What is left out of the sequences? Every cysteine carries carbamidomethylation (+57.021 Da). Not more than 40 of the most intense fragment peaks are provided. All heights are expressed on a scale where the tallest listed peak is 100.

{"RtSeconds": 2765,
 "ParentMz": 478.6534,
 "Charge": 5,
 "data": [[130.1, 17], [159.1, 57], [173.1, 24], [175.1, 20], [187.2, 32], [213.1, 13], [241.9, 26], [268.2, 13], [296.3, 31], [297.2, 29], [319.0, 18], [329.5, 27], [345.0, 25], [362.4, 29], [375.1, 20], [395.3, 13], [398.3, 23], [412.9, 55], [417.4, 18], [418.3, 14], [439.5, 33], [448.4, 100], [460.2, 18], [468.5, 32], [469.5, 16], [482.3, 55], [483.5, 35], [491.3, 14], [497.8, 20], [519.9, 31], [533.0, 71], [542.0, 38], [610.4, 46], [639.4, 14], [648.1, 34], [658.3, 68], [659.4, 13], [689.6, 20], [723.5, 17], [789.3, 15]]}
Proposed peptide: LRGETHTWTPDTVATLQHAVR, confident, 99%
Modifications: none | Elemental formula: C104H165N33O32 | Precursor mass error: +0.3 ppm | Explained intensity: 47% | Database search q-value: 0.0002
Ion assignments: 159.1 -> immonium W, 173.1 -> y3^2, 175.1 -> y1, 345.0 -> y3, 362.4 -> y6^2, 398.3 -> b7^2, 412.9 -> y7^2, 448.4 -> y8^2, 482.3 -> y4, 491.3 -> b8^2, 497.8 -> y9^2, 542.0 -> b9^2, 610.4 -> y5, 648.1 -> b11^2, 723.5 -> y6

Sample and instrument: The specimen is from Methylorubrum extorquens PA1. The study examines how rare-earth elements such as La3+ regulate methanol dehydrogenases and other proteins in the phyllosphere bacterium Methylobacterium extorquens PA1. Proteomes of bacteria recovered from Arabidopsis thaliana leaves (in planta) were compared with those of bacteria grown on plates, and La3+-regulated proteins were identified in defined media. Sample conditions: strain: PA1; material: bacterial cells. Digest: trypsin. The mass spectrometer used was Orbitrap Fusion, with HCD as the fragmentation method. Low-resolution MS/MS; allow 0.5 m/z on fragment masses.